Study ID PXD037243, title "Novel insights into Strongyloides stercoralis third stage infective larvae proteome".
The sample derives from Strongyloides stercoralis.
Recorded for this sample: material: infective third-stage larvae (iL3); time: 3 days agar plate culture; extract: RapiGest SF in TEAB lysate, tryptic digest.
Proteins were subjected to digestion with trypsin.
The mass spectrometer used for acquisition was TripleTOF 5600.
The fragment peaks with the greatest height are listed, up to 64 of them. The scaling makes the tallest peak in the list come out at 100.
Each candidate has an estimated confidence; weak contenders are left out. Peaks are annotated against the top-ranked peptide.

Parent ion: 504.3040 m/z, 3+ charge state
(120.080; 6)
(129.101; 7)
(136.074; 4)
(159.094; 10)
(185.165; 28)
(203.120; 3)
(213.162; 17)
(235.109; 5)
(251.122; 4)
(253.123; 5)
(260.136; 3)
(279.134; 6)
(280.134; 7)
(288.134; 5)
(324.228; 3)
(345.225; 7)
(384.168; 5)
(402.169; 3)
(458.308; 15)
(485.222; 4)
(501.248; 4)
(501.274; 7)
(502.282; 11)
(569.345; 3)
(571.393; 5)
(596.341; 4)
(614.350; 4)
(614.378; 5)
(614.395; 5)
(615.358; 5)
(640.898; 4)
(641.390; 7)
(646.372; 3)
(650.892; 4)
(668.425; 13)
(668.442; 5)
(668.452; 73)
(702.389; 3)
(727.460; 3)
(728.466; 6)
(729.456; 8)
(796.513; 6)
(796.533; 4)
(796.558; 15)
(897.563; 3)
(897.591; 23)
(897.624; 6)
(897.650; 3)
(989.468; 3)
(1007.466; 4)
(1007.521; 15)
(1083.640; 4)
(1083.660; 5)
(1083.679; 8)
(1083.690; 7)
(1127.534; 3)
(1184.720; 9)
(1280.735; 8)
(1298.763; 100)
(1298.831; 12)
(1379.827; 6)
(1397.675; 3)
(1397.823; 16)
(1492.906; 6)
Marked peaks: y3 +IGR (345.225), y4 +I (458.308), y5 +I (571.393), y6 +P (668.442), y7 +K (796.533), y8 +T (897.591), y9 +W (1083.660), y10 +T (1184.720), y11 +N (1298.763), y12 +V (1397.823), b2 +LV (213.162), y11-H2O (1280.735), y12-H2O (1379.827), a2 (185.165), int TW (288.134), int PII (324.228), int VNTW (501.248), imm. W (159.094)
First choice: LVNTWTKPIIIGR, 0.90
Elemental formula: C71H119N19O17 | Precursor mass error: -8.6 ppm | Share of listed intensity explained: 45% | Bond coverage: 10 of 12